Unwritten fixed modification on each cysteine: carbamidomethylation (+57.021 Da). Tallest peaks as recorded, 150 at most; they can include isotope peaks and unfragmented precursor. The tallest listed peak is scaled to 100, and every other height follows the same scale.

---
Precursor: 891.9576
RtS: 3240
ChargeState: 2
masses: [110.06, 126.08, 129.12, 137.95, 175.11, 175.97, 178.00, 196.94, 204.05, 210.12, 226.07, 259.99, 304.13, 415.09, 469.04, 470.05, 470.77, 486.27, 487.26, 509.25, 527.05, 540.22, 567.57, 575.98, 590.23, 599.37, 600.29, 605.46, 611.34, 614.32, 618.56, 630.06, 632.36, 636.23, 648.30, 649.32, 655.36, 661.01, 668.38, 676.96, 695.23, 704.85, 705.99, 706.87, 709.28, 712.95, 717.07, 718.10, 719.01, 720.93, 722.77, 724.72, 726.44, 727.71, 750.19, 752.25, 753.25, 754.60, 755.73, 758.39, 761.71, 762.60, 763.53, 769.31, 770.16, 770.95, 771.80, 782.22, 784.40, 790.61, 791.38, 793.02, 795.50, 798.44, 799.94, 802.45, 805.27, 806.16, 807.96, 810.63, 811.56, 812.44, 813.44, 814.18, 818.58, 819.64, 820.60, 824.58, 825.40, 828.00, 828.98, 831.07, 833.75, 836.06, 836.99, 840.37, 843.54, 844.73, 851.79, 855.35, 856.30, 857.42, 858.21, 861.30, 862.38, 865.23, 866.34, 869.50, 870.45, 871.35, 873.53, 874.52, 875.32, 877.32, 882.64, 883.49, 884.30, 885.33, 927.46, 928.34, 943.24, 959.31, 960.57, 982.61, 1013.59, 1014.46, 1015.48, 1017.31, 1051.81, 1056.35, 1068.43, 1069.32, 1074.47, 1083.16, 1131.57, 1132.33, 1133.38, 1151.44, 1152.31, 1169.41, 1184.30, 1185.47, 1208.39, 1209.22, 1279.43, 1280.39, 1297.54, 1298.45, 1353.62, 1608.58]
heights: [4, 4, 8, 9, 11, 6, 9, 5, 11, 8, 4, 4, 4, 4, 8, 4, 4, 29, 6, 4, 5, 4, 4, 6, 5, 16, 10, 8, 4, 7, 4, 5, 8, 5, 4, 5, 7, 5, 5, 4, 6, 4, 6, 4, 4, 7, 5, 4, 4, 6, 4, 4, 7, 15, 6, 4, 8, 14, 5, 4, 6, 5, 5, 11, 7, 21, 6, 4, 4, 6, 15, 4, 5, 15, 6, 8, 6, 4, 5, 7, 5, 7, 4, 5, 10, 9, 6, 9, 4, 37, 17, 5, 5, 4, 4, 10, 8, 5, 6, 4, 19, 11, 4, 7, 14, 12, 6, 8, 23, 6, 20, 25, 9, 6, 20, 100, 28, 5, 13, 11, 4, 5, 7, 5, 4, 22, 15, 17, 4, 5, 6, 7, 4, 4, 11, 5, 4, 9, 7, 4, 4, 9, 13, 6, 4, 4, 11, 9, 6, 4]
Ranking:
* KNSTGSGHSAQELPTIR	99%
Calculated mass: 1781.9020 Da
Bond coverage: 8 of 16
From protein: Unconventional prefoldin RPB5 interactor 1 (URI1, O94763)
Residues: 370-386
Neutral mass: 1781.901 Da
Fragment annotation:
110.06,immonium H
175.11,y1
226.07,b2-NH3
486.27,y4
487.26,y4 isotope
599.37,y5
614.32,b7-H2O
632.36,b7
752.25,b8-NH3
769.31,b8
770.16,b8 isotope
770.95,y15++
828.00,y16++
856.30,b9
857.42,b9 isotope
927.46,y8
1014.46,y9
1015.48,y9 isotope
1151.44,y10
1152.31,y10 isotope
1297.54,b13
1298.45,b13 isotope

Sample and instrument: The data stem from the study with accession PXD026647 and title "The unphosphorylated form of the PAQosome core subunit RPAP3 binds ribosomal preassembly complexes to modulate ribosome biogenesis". organism=Homo sapiens. Experimental condition: strain: HEK293T; material: cells; extract: anti-FLAG affinity purification. Protein cleavage by trypsin. Data acquired on Orbitrap Fusion. MS2 resolution: low (0.5 m/z tolerance).